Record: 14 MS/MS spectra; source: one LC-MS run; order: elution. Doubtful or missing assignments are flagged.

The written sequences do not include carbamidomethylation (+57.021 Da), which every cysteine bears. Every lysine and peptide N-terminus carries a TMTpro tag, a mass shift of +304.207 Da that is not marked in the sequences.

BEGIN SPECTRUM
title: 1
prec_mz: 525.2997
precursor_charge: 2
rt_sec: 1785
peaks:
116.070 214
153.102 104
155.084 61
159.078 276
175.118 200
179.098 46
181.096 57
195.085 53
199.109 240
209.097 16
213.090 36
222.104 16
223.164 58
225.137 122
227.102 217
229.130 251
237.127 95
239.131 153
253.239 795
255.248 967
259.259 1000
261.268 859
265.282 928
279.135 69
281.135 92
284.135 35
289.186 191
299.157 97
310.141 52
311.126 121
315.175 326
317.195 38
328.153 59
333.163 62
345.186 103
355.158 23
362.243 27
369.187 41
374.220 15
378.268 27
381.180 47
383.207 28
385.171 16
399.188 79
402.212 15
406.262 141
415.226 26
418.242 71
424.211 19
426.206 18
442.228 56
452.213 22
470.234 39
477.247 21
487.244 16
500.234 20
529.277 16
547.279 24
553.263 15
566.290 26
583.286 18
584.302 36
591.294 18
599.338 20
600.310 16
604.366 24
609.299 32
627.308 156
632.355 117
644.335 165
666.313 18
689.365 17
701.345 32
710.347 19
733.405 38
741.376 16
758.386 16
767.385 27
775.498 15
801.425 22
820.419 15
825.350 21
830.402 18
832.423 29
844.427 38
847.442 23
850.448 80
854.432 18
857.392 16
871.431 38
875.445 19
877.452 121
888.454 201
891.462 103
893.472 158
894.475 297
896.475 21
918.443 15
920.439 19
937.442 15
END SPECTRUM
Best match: TPETAAR (high)
Formula: C38[13C]7H77N11[15N]2O15
Assigned peaks: 175.118: y1; 229.130: y2-NH3; 317.195: y3; 378.268: a1; 406.262: b1; 418.242: y4; 529.277: y5-H2O; 547.279: y5; 604.366: a3; 627.308: y6-NH3; 632.355: b3; 644.335: y6; 733.405: b4

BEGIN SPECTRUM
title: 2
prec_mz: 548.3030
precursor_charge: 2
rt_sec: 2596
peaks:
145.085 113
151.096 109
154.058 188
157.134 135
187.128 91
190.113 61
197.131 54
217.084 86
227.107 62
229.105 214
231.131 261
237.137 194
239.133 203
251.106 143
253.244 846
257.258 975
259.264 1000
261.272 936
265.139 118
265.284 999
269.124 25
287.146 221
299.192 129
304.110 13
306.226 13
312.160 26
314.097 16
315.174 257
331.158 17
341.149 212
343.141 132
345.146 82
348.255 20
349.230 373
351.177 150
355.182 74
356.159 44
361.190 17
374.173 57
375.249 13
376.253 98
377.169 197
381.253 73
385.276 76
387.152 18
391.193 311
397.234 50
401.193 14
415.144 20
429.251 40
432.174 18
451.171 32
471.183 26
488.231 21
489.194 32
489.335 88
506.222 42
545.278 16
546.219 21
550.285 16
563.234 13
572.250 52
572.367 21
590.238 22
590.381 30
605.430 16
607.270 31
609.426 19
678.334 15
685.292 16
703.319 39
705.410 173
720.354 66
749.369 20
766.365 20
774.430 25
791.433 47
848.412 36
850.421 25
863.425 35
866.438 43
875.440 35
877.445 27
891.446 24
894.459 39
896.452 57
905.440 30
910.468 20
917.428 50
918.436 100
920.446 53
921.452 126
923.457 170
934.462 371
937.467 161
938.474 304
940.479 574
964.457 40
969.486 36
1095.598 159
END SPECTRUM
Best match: ALTDSER (high)
Formula: C39[13C]7H79N11[15N]2O17
Assigned peaks: 348.255: a1; 374.173: y3-NH3; 376.253: b1; 391.193: y3; 489.194: y4-NH3; 489.335: b2; 506.222: y4; 572.367: b3-H2O; 590.238: y5-NH3; 590.381: b3; 607.270: y5; 703.319: y6-NH3; 705.410: b4; 720.354: y6; 774.430: b5-H2O; 1095.598: precursor

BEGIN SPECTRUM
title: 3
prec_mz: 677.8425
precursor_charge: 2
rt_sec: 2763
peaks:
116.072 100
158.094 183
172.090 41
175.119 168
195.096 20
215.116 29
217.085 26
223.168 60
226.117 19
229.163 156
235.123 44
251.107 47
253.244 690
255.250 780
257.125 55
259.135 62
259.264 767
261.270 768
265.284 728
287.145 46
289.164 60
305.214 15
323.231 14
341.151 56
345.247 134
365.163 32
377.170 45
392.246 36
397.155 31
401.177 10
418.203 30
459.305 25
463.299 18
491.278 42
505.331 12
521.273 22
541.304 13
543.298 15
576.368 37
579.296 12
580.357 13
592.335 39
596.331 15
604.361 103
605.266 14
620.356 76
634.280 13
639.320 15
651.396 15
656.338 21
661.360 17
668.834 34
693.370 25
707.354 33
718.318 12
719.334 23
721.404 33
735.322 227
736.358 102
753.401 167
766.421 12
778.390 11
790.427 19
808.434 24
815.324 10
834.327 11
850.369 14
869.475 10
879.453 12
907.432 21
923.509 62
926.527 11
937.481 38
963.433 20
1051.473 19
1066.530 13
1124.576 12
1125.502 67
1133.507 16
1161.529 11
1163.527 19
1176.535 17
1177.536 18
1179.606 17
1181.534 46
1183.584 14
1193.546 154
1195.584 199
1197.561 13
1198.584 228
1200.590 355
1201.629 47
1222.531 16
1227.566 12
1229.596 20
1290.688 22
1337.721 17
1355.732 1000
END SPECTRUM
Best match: SLDTSEEGGR (high)
Formula: C48[13C]7H92N14[15N]2O23
Assigned peaks: 158.094: y1-NH3; 175.119: y1; 215.116: y2-NH3; 289.164: y3; 305.214: intact tag; 392.246: b1; 401.177: y4-NH3; 418.203: y4; 505.331: b2; 620.356: b3; 634.280: y6; 668.834: precursor-H2O++; 721.404: b4; 735.322: y7; 790.427: b5-H2O; 808.434: b5; 937.481: b6; 963.433: y9; 1066.530: b7

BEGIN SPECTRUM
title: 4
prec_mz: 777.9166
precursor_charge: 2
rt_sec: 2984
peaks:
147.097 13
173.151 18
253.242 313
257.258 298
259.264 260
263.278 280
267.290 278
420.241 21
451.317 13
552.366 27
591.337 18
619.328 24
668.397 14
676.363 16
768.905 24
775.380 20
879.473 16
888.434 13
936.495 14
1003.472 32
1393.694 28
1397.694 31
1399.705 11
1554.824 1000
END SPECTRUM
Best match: DAQGPDDTK (high)
Formula: C53[13C]14H109N13[15N]4O24
Assigned peaks: 420.241: b1; 451.317: y1; 552.366: y2; 591.337: a3; 619.328: b3; 676.363: b4; 768.905: precursor-H2O++; 879.473: y5; 888.434: b6; 936.495: y6; 1003.472: b7; 1554.824: precursor

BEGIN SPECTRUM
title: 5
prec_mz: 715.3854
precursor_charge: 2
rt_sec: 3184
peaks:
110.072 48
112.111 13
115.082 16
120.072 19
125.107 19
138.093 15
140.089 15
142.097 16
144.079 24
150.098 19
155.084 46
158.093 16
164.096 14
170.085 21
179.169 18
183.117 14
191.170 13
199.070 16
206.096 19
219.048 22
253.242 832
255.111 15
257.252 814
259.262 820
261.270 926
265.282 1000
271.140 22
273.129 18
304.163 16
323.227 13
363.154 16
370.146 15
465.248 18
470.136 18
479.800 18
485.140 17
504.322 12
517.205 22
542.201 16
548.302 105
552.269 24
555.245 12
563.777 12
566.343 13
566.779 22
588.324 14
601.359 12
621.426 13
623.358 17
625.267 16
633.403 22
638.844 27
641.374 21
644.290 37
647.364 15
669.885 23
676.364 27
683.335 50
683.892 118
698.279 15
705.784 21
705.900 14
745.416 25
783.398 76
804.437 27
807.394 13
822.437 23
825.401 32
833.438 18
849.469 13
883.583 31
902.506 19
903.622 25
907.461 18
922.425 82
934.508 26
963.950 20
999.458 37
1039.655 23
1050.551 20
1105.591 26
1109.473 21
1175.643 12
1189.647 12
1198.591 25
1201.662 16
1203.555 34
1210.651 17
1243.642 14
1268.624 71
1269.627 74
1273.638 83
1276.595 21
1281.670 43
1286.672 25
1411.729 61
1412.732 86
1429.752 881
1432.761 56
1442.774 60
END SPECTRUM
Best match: QDVCDGK (high)
Formula: C47[13C]14H102N12[15N]4O20S
Assigned peaks: 548.302: b2; 623.358: y3; 647.364: b3; 783.398: y4; 807.394: b4; 922.425: b5; 1429.752: precursor

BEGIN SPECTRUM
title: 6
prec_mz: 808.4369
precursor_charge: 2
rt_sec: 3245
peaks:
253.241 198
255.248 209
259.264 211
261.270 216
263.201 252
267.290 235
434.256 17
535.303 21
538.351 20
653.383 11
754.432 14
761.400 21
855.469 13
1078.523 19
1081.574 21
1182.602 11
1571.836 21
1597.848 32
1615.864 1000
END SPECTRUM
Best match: ETPETTDSK (high)
Formula: C56[13C]14H116N12[15N]4O26
Assigned peaks: 434.256: b1; 535.303: b2; 538.351: y2; 653.383: y3; 754.432: y4; 761.400: b4; 855.469: y5; 1078.523: b7; 1081.574: y7; 1182.602: y8; 1615.864: precursor

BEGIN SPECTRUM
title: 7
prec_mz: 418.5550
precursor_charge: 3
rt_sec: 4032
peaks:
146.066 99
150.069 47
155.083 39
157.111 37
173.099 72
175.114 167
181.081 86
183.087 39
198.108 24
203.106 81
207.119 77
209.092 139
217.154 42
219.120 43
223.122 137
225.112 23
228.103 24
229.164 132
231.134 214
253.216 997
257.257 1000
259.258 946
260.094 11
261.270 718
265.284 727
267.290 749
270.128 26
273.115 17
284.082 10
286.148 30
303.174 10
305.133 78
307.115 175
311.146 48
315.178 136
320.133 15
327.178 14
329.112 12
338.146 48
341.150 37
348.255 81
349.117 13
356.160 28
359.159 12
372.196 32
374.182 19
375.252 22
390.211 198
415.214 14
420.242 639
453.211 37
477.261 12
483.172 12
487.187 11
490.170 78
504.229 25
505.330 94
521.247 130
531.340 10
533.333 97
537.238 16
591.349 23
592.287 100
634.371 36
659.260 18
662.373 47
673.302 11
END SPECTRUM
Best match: DLEAMSQR (very high)
Formula: C45[13C]7H89N13[15N]2O18S
Assigned peaks: 286.148: y2-NH3; 303.174: y2; 372.196: y3-H2O; 390.211: y3; 420.242: b1; 504.229: y4-NH3; 505.330: a2; 521.247: y4; 533.333: b2; 592.287: y5; 634.371: a3; 662.373: b3

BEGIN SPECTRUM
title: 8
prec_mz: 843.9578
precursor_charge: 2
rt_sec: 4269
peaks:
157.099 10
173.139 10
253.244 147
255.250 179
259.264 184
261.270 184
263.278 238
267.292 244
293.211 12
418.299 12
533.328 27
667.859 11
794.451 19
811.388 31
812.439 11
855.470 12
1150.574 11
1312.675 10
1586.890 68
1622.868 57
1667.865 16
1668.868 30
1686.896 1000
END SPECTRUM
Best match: IDSPDTTDSK (high)
Formula: C59[13C]14H121N13[15N]4O27
From protein: 5'-3' exoribonuclease 1 (Xrn1, G3GSY8)
Residues: 1403-1412
Assigned peaks: 418.299: b1; 533.328: b2; 855.470: y5; 1686.896: precursor

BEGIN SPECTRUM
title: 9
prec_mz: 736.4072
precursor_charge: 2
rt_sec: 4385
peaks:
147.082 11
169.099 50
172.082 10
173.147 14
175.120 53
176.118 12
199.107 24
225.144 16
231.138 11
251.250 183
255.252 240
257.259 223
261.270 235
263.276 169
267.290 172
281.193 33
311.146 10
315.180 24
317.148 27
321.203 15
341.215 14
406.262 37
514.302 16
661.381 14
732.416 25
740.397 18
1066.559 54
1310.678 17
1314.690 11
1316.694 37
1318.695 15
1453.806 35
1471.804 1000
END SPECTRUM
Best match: TPASAPELPER (high)
Formula: C58[13C]7H107N15[15N]2O21
Assigned peaks: 175.120: y1; 406.262: b1; 514.302: y4; 661.381: b4; 732.416: b5; 740.397: y6; 1066.559: y10

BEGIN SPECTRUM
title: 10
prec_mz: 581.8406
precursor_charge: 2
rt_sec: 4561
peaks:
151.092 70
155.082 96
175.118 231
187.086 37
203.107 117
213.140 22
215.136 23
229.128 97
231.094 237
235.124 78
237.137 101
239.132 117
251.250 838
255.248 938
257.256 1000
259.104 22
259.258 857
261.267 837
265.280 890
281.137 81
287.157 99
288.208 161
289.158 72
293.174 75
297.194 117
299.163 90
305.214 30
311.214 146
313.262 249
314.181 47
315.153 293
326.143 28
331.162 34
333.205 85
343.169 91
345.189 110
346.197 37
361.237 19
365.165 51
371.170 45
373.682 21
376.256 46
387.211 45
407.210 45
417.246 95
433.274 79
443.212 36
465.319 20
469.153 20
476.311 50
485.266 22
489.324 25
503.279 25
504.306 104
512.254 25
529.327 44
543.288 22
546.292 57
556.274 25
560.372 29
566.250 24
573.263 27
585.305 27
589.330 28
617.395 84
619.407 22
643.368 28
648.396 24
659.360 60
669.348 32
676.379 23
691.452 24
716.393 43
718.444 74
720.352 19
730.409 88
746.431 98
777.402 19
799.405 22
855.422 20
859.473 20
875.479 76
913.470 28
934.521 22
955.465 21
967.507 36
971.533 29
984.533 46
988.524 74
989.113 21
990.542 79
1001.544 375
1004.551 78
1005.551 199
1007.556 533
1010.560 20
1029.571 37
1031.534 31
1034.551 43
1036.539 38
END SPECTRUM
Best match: QALEELR (high)
Formula: C44[13C]7H88N12[15N]2O16
Assigned peaks: 175.118: y1; 288.208: y2; 305.214: intact tag; 417.246: y3; 433.274: b1; 476.311: a2; 504.306: b2; 546.292: y4; 617.395: b3; 659.360: y5; 718.444: a4; 730.409: y6; 746.431: b4; 875.479: b5; 971.533: b6-NH3

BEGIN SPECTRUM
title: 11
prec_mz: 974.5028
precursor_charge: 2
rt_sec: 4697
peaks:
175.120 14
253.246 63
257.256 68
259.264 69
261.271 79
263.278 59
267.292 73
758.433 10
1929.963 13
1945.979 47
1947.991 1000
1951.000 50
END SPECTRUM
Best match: IQPDSESQEDVIQR (low)
Assigned peaks: 175.120: y1; 758.433: b4; 1947.991: precursor

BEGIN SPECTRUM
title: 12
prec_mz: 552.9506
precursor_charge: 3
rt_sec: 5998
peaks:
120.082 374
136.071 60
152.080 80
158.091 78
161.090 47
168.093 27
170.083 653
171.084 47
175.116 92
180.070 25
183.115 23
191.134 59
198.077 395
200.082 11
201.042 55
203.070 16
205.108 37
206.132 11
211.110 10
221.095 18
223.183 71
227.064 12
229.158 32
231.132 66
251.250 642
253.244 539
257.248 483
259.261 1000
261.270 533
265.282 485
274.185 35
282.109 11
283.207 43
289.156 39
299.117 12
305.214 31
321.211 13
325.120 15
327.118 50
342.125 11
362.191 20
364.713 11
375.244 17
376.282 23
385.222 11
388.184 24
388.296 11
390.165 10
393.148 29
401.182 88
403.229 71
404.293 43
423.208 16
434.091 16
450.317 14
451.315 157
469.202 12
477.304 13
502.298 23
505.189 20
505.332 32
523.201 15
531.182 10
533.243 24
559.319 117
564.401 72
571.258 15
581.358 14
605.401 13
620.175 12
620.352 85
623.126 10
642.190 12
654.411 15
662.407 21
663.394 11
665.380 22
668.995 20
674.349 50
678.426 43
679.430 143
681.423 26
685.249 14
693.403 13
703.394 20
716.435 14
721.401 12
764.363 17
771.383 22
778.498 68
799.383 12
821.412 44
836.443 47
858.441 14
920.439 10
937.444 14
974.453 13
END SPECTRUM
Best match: VTDTDFDGVEVR (high)
Formula: C65[13C]7H114N16[15N]2O26
From protein: Neutral cholesterol ester hydrolase 1 (Nceh1, G3H6H1)
Residues: 82-93
Assigned peaks: 120.082: imm F; 158.091: y1-NH3; 175.116: y1; 274.185: y2; 305.214: intact tag; 376.282: a1; 385.222: y3-H2O; 403.229: y3; 502.298: y4; 505.332: b2; 559.319: y5; 620.352: b3; 674.349: y6; 703.394: b4-H2O; 721.401: b4; 821.412: y7; 836.443: b5

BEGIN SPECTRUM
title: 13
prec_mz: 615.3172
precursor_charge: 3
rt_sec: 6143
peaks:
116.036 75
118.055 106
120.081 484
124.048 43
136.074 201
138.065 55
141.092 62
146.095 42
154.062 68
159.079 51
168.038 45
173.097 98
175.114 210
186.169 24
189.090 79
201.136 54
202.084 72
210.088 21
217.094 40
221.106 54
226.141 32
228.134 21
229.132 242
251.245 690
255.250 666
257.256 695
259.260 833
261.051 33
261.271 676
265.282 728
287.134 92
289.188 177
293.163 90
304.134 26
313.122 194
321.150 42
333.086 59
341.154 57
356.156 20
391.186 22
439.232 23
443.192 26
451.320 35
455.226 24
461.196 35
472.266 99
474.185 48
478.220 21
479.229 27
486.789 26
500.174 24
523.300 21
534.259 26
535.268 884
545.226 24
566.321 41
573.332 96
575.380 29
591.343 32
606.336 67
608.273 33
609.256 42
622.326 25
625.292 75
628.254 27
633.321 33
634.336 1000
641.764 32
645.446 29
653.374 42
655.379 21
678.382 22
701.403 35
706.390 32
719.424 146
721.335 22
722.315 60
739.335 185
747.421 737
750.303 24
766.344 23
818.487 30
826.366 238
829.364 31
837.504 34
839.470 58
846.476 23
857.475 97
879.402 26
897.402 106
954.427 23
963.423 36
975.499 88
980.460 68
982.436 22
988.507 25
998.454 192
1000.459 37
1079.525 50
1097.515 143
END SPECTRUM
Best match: DDVIVTASNFSSER (very high)
Formula: C72[13C]7H127N19[15N]2O29
From protein: GTP-binding protein 1 (Gtpbp1, A0A8C2MJ36)
Residues: 345-358
Assigned peaks: 120.081: imm F; 287.134: y2-NH3; 391.186: y3; 461.196: y4-NH3; 478.220: y4; 535.268: b2; 606.336: a3; 608.273: y5-NH3; 625.292: y5; 634.336: b3; 719.424: a4; 721.335: y6-H2O; 722.315: y6-NH3; 739.335: y6; 747.421: b4; 818.487: a5; 826.366: y7; 846.476: b5; 879.402: y8-H2O; 897.402: y8; 998.454: y9; 1079.525: y10-H2O; 1097.515: y10

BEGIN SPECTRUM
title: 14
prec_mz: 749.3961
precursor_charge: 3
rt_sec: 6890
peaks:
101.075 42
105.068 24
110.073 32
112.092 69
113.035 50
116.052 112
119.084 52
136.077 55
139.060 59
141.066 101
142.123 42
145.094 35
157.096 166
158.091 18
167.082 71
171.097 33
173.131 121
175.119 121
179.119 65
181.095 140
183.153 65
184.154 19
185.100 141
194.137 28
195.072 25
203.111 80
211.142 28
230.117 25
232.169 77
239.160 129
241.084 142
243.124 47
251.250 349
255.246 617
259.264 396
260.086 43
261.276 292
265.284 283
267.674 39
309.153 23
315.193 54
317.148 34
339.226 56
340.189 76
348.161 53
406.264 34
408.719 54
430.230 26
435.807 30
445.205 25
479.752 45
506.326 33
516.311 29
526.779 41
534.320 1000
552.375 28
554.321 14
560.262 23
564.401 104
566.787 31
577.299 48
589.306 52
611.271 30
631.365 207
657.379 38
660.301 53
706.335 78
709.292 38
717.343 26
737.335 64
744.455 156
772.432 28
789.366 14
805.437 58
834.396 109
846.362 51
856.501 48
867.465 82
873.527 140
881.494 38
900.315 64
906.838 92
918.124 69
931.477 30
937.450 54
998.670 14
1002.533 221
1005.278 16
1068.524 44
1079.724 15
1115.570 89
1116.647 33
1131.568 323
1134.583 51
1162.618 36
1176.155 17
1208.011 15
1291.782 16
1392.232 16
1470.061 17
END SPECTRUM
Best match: TQPLEELPSIQEETATR (very high)
Formula: C90[13C]7H161N23[15N]2O35
Assigned peaks: 158.091: y1-NH3; 175.119: y1; 340.189: int. PLE; 406.264: b1; 506.326: a2; 516.311: b2-H2O; 534.320: b2; 560.262: y5-NH3; 577.299: y5; 631.365: b3; 706.335: y6; 744.455: b4; 834.396: y7; 1002.533: b6; 1131.568: y10

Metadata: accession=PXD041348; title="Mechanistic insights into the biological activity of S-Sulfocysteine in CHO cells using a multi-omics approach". The analysed material came from Cricetulus griseus. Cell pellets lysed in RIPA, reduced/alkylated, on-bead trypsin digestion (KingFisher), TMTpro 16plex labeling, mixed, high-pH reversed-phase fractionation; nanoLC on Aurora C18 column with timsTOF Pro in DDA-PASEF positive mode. Sample conditions: run type: fraction series; strain: CHO-K1 GS; material: cells; extract: tryptic peptides, high pH reversed-phase fraction; fraction: fraction 1. Proteins were cut into peptides with trypsin. Which instrument? timsTOF Pro.